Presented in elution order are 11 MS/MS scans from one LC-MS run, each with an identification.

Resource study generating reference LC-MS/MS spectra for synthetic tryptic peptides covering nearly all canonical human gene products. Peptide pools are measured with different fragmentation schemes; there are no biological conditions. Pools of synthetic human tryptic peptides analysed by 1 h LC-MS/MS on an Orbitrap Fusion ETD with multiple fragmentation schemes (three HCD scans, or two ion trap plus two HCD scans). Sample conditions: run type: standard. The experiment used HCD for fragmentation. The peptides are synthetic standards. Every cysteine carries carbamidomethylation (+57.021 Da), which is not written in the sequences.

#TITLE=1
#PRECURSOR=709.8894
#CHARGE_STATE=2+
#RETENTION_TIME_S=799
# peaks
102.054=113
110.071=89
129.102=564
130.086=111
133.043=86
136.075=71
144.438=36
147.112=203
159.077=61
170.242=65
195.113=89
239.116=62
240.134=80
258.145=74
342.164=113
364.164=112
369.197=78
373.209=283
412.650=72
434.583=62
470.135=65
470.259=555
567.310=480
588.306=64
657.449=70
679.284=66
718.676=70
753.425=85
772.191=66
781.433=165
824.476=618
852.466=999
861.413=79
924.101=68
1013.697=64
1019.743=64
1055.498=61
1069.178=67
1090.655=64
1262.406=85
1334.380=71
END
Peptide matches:
  VTQRAGPAAPPPEK [high, 90%]
Matched peaks: y1 (147.112), y3 (373.209), y4 (470.259), y5 (567.310), b8 (781.433), b9 (852.466), y1-H2O (129.102), y1-NH3 (130.086), y2-H2O (258.145), a9 (824.476), int. PP (195.113), int. PAA (240.134), E immonium (102.054)

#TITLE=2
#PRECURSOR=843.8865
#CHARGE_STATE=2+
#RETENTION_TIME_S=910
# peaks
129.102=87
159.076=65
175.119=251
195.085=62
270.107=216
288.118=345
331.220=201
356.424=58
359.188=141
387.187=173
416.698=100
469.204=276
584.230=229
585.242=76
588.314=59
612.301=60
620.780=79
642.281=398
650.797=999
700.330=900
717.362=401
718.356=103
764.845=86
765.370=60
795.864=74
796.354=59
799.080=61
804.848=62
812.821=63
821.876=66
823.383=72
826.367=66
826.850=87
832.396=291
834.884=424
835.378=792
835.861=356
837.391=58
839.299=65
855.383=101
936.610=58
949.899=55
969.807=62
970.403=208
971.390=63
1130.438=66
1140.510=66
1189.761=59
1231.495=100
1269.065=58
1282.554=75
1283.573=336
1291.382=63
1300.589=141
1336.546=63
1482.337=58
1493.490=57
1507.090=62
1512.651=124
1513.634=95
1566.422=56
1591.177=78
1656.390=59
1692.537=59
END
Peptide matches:
  ASEVPGAQDDEQERR [very high, 99%]
Matched peaks: y1 (175.119), y2 (331.220), y4 (588.314), y5 (717.362), y6 (832.396), y11 (1300.589), y11^2 (650.797), y12^2 (700.330), y13^2 (764.845), b2 (159.076), b3 (288.118), b4 (387.187), b7 (612.301), b9 (855.383), b10 (970.403), b14 (1512.651), y11-NH3 (1283.573), y11-NH3^2 (642.281), b3-H2O (270.107), prec-H2O^2 (834.884), prec-NH3^2 (835.378), int. PGAQD (469.204), int. PGAQDD (584.230)

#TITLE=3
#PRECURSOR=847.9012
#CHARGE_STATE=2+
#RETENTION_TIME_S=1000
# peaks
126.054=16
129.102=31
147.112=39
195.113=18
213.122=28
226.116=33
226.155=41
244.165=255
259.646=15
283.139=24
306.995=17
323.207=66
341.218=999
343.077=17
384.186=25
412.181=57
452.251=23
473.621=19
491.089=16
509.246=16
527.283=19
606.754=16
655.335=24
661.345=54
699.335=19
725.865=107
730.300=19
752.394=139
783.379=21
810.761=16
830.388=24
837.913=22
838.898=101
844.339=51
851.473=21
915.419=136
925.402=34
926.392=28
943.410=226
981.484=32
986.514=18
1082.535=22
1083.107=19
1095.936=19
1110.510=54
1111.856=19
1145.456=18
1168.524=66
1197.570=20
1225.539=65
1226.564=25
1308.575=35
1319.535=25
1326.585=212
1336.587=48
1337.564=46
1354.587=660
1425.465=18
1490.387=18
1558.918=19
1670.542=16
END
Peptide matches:
  EDEARENVPQGEPPK [very high, 99%]
Matched peaks: y1 (147.112), y2 (244.165), y3 (341.218), y5 (527.283), y6 (655.335), y7 (752.394), y12^2 (661.345), y13^2 (725.865), y14^2 (783.379), b6 (730.300), b7 (844.339), b8 (943.410), b10 (1168.524), b11 (1225.539), b12 (1354.587), y1-H2O (129.102), y2-H2O (226.155), y3-H2O (323.207), y4-H2O (452.251), b8-H2O (925.402), b8-NH3 (926.392), b12-H2O (1336.587), b12-NH3 (1337.564), a8 (915.419), a12 (1326.585), prec-H2O^2 (838.898), int. PP (195.113), int. PQ (226.116), int. PQG (283.139), int. PQGE (412.181)

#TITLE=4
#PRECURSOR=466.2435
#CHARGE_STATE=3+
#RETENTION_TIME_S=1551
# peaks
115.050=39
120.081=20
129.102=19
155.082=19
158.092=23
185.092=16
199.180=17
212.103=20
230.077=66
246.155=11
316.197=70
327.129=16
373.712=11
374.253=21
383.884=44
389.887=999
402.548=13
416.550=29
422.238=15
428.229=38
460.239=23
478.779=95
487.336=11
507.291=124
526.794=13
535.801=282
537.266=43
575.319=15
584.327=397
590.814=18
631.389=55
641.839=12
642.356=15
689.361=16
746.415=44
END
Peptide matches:
  GGDPGGPLDGSLKAR [very high, 99%]
Matched peaks: y2 (246.155), y3 (374.253), y4 (487.336), y6 (631.389), y6^2 (316.197), y7 (746.415), y7^2 (373.712), y9^2 (478.779), y10^2 (507.291), y11^2 (535.801), y12^2 (584.327), y12^3 (389.887), y13^2 (641.839), y13^3 (428.229), b2 (115.050), b3 (230.077), b4 (327.129), y1-NH3 (158.092), y11-H2O^2 (526.794), y12-H2O^2 (575.319), prec-H2O^3 (460.239), int. PG (155.082), int. PGG (212.103), int. PGGPL (422.238), int. PGGPLD (537.266)

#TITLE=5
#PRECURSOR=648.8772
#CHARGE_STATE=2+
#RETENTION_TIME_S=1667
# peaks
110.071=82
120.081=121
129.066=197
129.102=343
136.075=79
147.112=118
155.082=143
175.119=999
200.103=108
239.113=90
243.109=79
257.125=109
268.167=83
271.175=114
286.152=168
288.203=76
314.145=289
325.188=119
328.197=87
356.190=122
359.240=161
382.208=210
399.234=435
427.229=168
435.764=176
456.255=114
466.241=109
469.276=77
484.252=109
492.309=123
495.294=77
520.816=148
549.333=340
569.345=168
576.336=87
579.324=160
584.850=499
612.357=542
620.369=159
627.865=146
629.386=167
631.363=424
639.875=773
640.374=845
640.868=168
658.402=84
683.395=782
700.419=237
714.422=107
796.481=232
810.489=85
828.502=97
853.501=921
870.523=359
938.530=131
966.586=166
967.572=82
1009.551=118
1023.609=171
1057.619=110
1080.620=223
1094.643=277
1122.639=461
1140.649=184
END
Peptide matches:
  GAAGGLGLAGGRALR [very high, 99%]
Matched peaks: y1 (175.119), y2 (288.203), y3 (359.240), y6 (629.386), y7 (700.419), y9 (870.523), y9^2 (435.764), y10^2 (492.309), y11^2 (520.816), y12^2 (549.333), y13^2 (584.850), y14^2 (620.369), b2 (129.066), b3 (200.103), b4 (257.125), b5 (314.145), b6 (427.229), b7 (484.252), b13 (1009.551), b14 (1122.639), y2-NH3 (271.175), y6-NH3 (612.357), y7-NH3 (683.395), y8-NH3 (796.481), y9-NH3 (853.501), y10-NH3 (966.586), y11-NH3 (1023.609), y12-NH3 (1080.620), y13-NH3^2 (576.336), b4-H2O (239.113), b7-H2O (466.241), b8-H2O (579.324), a5 (286.152), a6 (399.234), a7 (456.255), a14 (1094.643), prec-H2O^2 (639.875), prec-H2O^2 M+1 (640.374)

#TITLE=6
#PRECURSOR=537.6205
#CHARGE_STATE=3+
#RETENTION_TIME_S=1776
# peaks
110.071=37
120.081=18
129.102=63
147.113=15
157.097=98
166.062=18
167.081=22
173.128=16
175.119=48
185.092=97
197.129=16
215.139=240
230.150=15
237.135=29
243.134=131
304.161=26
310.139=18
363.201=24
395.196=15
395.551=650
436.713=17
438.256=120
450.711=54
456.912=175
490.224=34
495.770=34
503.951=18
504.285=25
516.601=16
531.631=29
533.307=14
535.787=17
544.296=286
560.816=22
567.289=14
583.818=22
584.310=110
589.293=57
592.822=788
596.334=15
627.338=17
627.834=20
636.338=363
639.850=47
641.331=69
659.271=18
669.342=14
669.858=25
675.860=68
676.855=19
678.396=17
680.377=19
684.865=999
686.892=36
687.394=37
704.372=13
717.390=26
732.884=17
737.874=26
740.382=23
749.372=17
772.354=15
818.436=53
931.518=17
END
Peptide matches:
  LEPSPPDVSRSLSAR [very high, 99%]
Matched peaks: y1 (175.119), y5 (533.307), y8^2 (438.256), y9^2 (495.770), y10^2 (544.296), y11^2 (592.822), y12^2 (636.338), y13^2 (684.865), y13^3 (456.912), b2 (243.134), y10-NH3^2 (535.787), y11-H2O^2 (583.818), y11-NH3^2 (584.310), y12-H2O^2 (627.338), y13-H2O^2 (675.860), y14-H2O^2 (740.382), a2 (215.139), int. PS-CO (157.097), int. PS-H2O (167.081), int. PS (185.092), int. PPD (310.139), y12-H2O^2 M+1 (627.834)

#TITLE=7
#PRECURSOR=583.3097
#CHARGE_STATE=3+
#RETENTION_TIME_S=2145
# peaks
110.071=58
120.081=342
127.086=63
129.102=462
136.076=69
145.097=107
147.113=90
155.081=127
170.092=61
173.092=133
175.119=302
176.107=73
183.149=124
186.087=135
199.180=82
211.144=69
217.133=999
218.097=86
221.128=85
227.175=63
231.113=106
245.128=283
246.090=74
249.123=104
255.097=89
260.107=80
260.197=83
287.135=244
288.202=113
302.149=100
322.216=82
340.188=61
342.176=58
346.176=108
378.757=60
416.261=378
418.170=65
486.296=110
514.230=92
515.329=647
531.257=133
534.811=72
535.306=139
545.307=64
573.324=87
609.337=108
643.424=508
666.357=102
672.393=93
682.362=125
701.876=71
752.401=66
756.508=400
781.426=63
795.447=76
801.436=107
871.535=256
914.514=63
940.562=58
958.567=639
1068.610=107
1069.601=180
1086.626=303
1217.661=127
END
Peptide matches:
  PFTANMQSDIKVQIR [very high, 99%]
Matched peaks: y1 (175.119), y2 (288.202), y3 (416.261), y4 (515.329), y5 (643.424), y5^2 (322.216), y6 (756.508), y6^2 (378.757), y7 (871.535), y8 (958.567), y9 (1086.626), y10 (1217.661), y10^2 (609.337), y11^2 (666.357), y12^2 (701.876), y13^2 (752.401), b2 (245.128), b3 (346.176), b5 (531.257), y8-H2O (940.562), y9-H2O (1068.610), y9-NH3 (1069.601), y9-H2O^2 (534.811), y9-NH3^2 (535.306), b5-NH3 (514.230), a2 (217.133), int. TA-CO (145.097), int. TA-H2O (155.081), int. TA (173.092), int. AN (186.087), int. NM-CO (218.097), int. FT-CO (221.128), int. FT-H2O (231.113), int. NM (246.090), int. FT (249.123), int. MQ (260.107), int. TAN (287.135), F immonium (120.081)

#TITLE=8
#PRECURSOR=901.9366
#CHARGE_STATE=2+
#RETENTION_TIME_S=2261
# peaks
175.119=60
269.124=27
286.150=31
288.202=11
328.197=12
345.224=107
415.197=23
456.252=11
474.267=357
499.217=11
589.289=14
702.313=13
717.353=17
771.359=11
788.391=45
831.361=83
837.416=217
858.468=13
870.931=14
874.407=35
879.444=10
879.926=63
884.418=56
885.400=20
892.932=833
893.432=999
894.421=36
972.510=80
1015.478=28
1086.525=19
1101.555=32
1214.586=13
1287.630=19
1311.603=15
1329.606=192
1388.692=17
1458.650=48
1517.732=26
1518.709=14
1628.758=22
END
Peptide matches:
  ERETWEALAQDEGLR [very high, 99%]
Matched peaks: y1 (175.119), y2 (288.202), y3 (345.224), y4 (474.267), y5 (589.289), y6 (717.353), y7 (788.391), y9 (972.510), y10 (1101.555), y11 (1287.630), y12 (1388.692), y13 (1517.732), y14^2 (837.416), b2 (286.150), b3 (415.197), b5 (702.313), b6 (831.361), b8 (1015.478), b9 (1086.525), b10 (1214.586), b11 (1329.606), b12 (1458.650), b14 (1628.758), y3-NH3 (328.197), y4-H2O (456.252), y7-NH3 (771.359), b2-NH3 (269.124), b4-NH3 (499.217), b11-H2O (1311.603), prec-H2O^2 (892.932), prec-NH3^2 (893.432)

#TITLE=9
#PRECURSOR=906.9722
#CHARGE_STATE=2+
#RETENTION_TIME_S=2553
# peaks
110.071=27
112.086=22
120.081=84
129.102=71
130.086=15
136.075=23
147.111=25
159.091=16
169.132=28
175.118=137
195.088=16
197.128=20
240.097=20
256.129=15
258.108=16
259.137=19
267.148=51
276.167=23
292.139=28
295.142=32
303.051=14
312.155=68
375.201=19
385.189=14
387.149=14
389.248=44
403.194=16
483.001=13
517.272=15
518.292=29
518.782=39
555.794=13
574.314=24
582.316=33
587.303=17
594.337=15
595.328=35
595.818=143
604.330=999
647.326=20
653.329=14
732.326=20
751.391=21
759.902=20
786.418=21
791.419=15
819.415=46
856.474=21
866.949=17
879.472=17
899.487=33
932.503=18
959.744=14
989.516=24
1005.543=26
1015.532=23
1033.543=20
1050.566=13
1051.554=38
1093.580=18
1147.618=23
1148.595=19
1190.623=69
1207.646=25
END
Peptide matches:
  FFPVDPGHLREELTR [very high, 99%]
Matched peaks: y1 (175.118), y2 (276.167), y3 (389.248), y4 (518.292), y5 (647.326), y9^2 (555.794), y10 (1207.646), y10^2 (604.330), y13^2 (759.902), b2 (295.142), y2-NH3 (259.137), y6-NH3 (786.418), y7-NH3 (899.487), y8-NH3^2 (518.782), y9-NH3 (1093.580), y10-NH3 (1190.623), y10-H2O^2 (595.328), y10-NH3^2 (595.818), y11-NH3^2 (653.329), y13-NH3^2 (751.391), b10-H2O (1148.595), a2 (267.148), int. PV-CO (169.132), int. GH (195.088), int. PV (197.128), int. PGH (292.139), int. PVD (312.155), H immonium (110.071), R-NH3 immonium (112.086), F immonium (120.081)

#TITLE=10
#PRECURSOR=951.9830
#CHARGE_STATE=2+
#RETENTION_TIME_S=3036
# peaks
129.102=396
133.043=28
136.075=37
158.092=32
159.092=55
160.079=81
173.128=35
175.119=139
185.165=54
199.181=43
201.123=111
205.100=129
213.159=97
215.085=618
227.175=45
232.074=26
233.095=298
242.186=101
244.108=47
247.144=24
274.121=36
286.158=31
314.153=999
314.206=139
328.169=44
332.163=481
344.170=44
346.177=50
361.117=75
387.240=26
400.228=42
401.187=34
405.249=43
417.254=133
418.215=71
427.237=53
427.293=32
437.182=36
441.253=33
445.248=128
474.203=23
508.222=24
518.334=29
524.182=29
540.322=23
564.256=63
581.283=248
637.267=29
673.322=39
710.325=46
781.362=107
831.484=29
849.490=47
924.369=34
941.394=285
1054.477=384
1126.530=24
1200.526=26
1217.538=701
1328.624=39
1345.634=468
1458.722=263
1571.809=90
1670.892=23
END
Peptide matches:
  MTVLLKYLCAEYGWR [very high, 99%]
Matched peaks: y1 (175.119), y3 (418.215), y4 (581.283), y5 (710.325), y6 (781.362), y7 (941.394), y8 (1054.477), y9 (1217.538), y10 (1345.634), y10^2 (673.322), y11 (1458.722), y12 (1571.809), b2 (233.095), b3 (332.163), b4 (445.248), b7 (849.490), y1-NH3 (158.092), y2-NH3 (344.170), y4-NH3 (564.256), y7-NH3 (924.369), b2-H2O (215.085), b3-H2O (314.153), b4-H2O (427.237), b5-H2O (540.322), b7-H2O (831.484), a2 (205.100), a4 (417.254), int. TV-CO (173.128), int. VL-CO (185.165), int. LL-CO (199.181), int. TV (201.123), int. VL (213.159), int. LL (227.175), int. CA (232.074), int. LK (242.186), int. GW (244.108), int. LC (274.121), int. TVL (314.206), int. CAE (361.117), int. LKY (405.249), int. TVLL (427.293), int. YLC (437.182), int. LCAE (474.203), int. YLCA (508.222), int. LLKY (518.334), int. CAEY (524.182), C(cam) immonium (133.043), Y immonium (136.075), W immonium (159.092)

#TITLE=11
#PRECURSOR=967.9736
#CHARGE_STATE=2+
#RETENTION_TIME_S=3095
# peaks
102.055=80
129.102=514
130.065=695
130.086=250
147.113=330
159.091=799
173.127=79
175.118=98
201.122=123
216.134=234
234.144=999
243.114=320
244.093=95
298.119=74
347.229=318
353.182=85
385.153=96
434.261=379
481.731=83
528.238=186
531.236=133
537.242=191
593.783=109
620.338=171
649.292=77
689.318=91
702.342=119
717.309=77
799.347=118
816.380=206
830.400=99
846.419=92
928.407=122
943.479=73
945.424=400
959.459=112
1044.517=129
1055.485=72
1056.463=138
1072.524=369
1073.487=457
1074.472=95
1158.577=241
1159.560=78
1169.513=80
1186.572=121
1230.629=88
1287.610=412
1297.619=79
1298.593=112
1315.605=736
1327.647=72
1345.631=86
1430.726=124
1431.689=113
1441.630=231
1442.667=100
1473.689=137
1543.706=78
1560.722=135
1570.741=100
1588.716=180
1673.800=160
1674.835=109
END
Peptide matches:
  QDMRWVEQLEWSLSK [very high, 99%]
Matched peaks: y1 (147.113), y2 (234.144), y3 (347.229), y4 (434.261), y5 (620.338), y13^2 (846.419), b2 (244.093), b4 (531.236), b5 (717.309), b6 (816.380), b7 (945.424), b8 (1073.487), b8^2 (537.242), b9 (1186.572), b9^2 (593.783), b10 (1315.605), b12 (1588.716), y1-H2O (129.102), y1-NH3 (130.086), y2-H2O (216.134), y13-NH3 (1674.835), b6-NH3 (799.347), b7-NH3 (928.407), b8-H2O (1055.485), b8-NH3 (1056.463), b8-H2O^2 (528.238), b10-H2O (1297.619), b10-NH3 (1298.593), b10-H2O^2 (649.292), a5 (689.318), a9 (1158.577), a10 (1287.610), a12 (1560.722), prec-NH3^2 (959.459), int. SL-CO (173.127), int. SL (201.122), E immonium (102.055), W immonium (159.091)